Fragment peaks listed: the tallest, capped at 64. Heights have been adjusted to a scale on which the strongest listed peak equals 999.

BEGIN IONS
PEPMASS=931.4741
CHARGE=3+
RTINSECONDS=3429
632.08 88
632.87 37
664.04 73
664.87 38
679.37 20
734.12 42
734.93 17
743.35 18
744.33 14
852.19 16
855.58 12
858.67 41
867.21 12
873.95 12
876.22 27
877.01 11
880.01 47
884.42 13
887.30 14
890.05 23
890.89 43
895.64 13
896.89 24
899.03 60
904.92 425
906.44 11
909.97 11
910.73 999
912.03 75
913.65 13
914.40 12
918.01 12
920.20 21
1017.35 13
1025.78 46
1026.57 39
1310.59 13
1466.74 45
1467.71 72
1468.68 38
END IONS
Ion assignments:
y13^2+	664.04
b14^2+	734.12
b17^2+	876.22
b20^2+	1025.78
b14	1466.74
Call: (+229.16)-GSTGPAGIRGPNGDAGRP(+15.99)GEP(+15.99)GLMGPR (very weak)

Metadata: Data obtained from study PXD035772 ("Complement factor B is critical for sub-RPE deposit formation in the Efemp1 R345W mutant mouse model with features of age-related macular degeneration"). Sample organism: Mus musculus. Enzyme: trypsin. Fragmentation was carried out by CID, with Orbitrap Fusion Lumos as the instrument. MS2 resolution: low (0.5 m/z tolerance).